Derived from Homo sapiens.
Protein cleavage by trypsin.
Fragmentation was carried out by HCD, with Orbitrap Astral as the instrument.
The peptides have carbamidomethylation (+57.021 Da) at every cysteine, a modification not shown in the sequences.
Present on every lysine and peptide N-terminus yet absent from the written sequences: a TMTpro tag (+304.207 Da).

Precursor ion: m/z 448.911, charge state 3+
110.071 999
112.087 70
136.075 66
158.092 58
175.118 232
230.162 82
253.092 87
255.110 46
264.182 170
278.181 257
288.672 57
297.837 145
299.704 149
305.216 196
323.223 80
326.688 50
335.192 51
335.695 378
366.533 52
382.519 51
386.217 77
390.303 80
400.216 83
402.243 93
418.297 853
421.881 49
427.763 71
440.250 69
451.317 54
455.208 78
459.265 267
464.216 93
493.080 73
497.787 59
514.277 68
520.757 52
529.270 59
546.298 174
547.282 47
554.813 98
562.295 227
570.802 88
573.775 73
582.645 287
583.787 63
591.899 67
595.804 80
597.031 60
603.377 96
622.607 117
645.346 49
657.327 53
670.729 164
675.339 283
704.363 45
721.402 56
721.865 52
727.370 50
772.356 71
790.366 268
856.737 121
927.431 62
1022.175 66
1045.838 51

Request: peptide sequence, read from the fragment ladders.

Since the precursor at m/z 448.911 has charge 3+, its neutral mass is 1343.711 Da.

From the C-terminus, the y series, with water plus one proton (19.018) as its origin:
y1 175.118: +156.100 = R
y3 402.243: +227.125 = a gap consistent with A + R, or L/I + N, or Q + V
y4 459.265: +57.022 = G
y5 546.298: +87.033 = S
y6 675.339: +129.041 = E
y7 790.366: +115.027 = D
y8 927.431: +137.065 = H
Taking the last y ion from MH+ leaves 417.29 = L/I with the terminal +304.21

Together the steps give LHDESG<227.125>R, with each open stretch written as its mass. Read L as L or I.

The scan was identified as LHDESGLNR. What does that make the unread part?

Gap 227.125 -> LN (227.127)
Peptide mass: 1343.712 Da (calculated).

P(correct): 0.99
Interpreted peaks:
| m/z | ion |
|---|---|
| 110.071 | imm H |
| 112.087 | imm R-17 |
| 158.092 | y1-17 |
| 175.118 | y1 |
| 253.092 | internal HD |
| 278.181 | b2(2+) |
| 326.688 | b3-18(2+) |
| 335.695 | b3(2+) |
| 390.303 | a1 |
| 400.216 | b4(2+) |
| 402.243 | y3 |
| 418.297 | b1 |
| 455.208 | y8-18(2+) |
| 459.265 | y4 |
| 464.216 | y8(2+) |
| 529.270 | y5-17 |
| 546.298 | y5 |
| 657.327 | y6-18 |
| 675.339 | y6 |
| 772.356 | y7-18 |
| 790.366 | y7 |
| 927.431 | y8 |